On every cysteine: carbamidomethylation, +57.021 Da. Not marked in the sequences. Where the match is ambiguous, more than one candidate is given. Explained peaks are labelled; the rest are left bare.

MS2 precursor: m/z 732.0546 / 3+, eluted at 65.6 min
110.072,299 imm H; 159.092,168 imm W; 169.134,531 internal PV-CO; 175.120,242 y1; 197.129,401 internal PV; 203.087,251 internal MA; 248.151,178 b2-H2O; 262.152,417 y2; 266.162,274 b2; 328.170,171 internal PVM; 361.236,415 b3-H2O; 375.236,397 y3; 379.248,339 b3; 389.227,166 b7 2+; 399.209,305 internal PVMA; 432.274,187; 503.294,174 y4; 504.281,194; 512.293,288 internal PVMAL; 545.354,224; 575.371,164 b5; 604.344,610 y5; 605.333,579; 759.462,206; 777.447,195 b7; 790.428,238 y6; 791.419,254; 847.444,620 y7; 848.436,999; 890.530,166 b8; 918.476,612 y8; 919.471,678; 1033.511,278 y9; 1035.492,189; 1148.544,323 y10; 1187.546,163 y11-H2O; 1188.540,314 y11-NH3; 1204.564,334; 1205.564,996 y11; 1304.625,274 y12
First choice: HKIPVMALVGN(deam)DAGWTQISR, probability 95%
Elemental formula: C97H156N28O28S
Monoisotopic mass: 2193.1365 Da
Precursor error: +2.5 ppm
Bond coverage: 16 of 19
Protein: 2-hydroxyacyl-CoA lyase 2 (ILVBL, A1L0T0)
Residues: 537-556
Protein's organism: Homo sapiens
Neutral mass: 2193.142 Da

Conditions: The material is from Homo sapiens. Cleaved with trypsin. Dissociation method: HCD.